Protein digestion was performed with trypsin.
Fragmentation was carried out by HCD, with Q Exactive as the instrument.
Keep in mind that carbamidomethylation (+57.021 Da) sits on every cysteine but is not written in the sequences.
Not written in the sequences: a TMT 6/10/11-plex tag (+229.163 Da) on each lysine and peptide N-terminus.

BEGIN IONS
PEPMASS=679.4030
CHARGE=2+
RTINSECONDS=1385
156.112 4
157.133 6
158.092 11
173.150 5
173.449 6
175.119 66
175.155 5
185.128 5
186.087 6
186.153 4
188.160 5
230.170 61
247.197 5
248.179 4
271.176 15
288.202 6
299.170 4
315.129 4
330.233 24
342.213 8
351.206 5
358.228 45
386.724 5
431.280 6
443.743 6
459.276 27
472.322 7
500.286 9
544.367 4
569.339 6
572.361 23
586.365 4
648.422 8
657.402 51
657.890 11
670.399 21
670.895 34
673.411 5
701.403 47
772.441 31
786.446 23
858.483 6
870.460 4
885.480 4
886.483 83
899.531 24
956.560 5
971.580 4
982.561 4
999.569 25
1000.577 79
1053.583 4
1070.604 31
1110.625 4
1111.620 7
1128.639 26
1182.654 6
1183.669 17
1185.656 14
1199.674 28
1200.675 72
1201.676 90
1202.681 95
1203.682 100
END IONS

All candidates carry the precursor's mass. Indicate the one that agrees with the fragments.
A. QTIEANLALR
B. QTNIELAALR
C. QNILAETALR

A - QTIEANLALR. Matched fragment ions of the b and y series: 16 for A, 9 for B and 7 for C.

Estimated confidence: very high, 99%
Fragment annotation: internal LA-CO at 157.133; y1-NH3 at 158.092; y1 at 175.119; internal LA at 185.128; internal AN at 186.087; whole tag at 230.170; y2-NH3 at 271.176; y2 at 288.202; internal ANL at 299.170; internal EAN at 315.129; a1 at 330.233; y3-NH3 at 342.213; b1 at 358.228; a2 at 431.280; b2 at 459.276; y4 at 472.322; a3 at 544.367; y5-NH3 at 569.339; b3 at 572.361; y5 at 586.365; y6 at 657.402; prec-H2O 2+ at 670.399; prec-NH3 2+ at 670.895; a4 at 673.411; b4 at 701.403; b5 at 772.441; y7 at 786.446; a6 at 858.483; b6 at 886.483; y8 at 899.531; y9-H2O at 982.561; b7 at 999.569; y9 at 1000.577; b8-NH3 at 1053.583; b8 at 1070.604